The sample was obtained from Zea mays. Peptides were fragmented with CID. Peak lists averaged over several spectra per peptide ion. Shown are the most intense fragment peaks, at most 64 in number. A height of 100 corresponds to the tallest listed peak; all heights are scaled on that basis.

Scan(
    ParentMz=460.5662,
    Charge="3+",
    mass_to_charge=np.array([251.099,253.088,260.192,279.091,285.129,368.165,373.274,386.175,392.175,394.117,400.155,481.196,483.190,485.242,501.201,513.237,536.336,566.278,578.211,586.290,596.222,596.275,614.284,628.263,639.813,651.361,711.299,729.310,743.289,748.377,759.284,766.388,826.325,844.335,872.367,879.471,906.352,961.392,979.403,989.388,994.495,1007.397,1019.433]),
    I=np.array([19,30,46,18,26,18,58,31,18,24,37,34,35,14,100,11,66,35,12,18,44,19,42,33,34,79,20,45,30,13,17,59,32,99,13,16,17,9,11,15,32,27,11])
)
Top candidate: TFHDLDDYLLK [99%]
Chemical formula: C64H94N14O20
Cleavages seen: 9 of 10
Stretches of unproven order: L10-K11
Fragment assignments:
ion	m/z
b4	501.201
b7	844.335
y5	651.361
y4	536.336
y6	766.388
y3	373.274
y2	260.192
b6	729.310
b5	614.284
internal-FHD	400.155
b4-H2O	483.190
y9^2+	566.278
y10^2+	639.813
internal-HDLD	481.196
b7-H2O	826.325
y8	994.495
b3	386.175
internal-HD	253.088
b8	1007.397
internal-FH	285.129
internal-DDY	394.117
b6-H2O	711.299
b5-H2O	596.275
internal-DY-CO	251.099
internal-DYL	392.175
b3-H2O	368.165
a5	586.290
internal-DY	279.091
y7	879.471
b8-H2O	989.388
y6-H2O	748.377
internal-FHDL	513.237
a8	979.403